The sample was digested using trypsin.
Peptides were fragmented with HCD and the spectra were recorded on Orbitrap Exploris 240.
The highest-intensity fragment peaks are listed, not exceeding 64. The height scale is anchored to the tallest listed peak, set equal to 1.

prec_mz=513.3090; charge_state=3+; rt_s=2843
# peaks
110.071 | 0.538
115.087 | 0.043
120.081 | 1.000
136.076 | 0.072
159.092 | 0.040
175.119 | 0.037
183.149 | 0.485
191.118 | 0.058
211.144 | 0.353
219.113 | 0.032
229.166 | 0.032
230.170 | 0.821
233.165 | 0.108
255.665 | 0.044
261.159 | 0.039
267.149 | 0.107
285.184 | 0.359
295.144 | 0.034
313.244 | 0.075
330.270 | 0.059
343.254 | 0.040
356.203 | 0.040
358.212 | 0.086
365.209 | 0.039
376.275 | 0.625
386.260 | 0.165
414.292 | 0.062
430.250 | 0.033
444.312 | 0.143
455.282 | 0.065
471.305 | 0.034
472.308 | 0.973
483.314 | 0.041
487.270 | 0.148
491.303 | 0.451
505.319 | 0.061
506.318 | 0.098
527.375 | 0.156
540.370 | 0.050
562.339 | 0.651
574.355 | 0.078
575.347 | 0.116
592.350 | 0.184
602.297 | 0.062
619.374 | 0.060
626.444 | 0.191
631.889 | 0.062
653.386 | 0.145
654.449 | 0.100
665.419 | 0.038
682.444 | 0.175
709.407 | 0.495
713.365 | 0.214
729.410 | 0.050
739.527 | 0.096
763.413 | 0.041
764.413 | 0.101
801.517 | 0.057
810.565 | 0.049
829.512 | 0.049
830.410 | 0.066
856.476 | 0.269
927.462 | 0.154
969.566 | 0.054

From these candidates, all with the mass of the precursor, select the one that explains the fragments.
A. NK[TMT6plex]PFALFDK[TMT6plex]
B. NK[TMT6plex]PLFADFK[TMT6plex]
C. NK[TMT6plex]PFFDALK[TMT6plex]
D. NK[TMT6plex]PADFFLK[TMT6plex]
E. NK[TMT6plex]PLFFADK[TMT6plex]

E: NK[TMT6plex]PLFFADK[TMT6plex]. How many b and y ions match? 5 for A, 8 for B, 4 for C, 4 for D and 10 for E.

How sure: secure, 99%
Ions assigned: y1 at 376.275, y2 at 491.303, y3 at 562.339, y4 at 709.407, y5 at 856.476, y6 at 969.566, b2 at 472.308, b3^2 at 285.184, b4 at 682.444, b5 at 829.512, b2-NH3 at 455.282, b4-NH3 at 665.419, a2 at 444.312, a4 at 654.449, a5 at 801.517, int. PL-CO at 183.149, int. FA-CO at 191.118, int. PL at 211.144, int. FA at 219.113, int. LF-CO at 233.165, int. LF at 261.159, int. FF-CO at 267.149, int. FF at 295.144, int. PLF at 358.212, Imm-F at 120.081, whole tag at 230.170